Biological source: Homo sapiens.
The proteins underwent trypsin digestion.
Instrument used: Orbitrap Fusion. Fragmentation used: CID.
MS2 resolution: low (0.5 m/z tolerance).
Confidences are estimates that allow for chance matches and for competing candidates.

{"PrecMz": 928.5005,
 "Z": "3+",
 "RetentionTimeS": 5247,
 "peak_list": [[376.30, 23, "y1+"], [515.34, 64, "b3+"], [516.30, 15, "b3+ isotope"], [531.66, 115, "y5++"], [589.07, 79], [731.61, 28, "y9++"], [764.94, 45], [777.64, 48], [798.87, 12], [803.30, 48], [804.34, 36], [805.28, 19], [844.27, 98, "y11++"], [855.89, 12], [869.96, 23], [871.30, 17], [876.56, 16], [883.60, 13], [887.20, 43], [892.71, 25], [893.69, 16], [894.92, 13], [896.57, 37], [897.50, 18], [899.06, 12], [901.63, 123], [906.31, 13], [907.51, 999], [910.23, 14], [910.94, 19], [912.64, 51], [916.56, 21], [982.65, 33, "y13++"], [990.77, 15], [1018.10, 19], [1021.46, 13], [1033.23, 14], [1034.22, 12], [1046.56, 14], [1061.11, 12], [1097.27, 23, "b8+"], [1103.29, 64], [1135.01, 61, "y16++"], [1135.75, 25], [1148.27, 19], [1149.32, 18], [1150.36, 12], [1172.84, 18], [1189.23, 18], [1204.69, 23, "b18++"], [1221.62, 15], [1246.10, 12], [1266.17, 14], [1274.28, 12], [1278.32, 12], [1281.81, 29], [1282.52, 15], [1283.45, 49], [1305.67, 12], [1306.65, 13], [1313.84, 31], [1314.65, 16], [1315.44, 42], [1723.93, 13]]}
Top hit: [+229.1629]-LGDSM[+15.9949]ANYPQGLDDK[+229.1629]TNIK[+229.1629]
Estimated confidence: 99%
Could also be: nothing close
PTMs: a TMT 6/10/11-plex tag on the N-terminus, oxidation on M5, a TMT 6/10/11-plex tag on K15 and a TMT 6/10/11-plex tag on K19
Molecular formula: C112[13C]12H202N27[15N]3O39S
Theoretical neutral mass: 2782.4780 Da
Precursor mass error: +0.6 ppm
Bonds covered: 6 of 18
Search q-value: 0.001
Source protein: Neuritin (NRN1, Q9NPD7)
Position in protein: 45-63
Precursor neutral mass: 2782.480 Da
Order taken from the database: L1-D3, S4-A6, N7-Y8, P9-Q10, G11-D14, K15-I18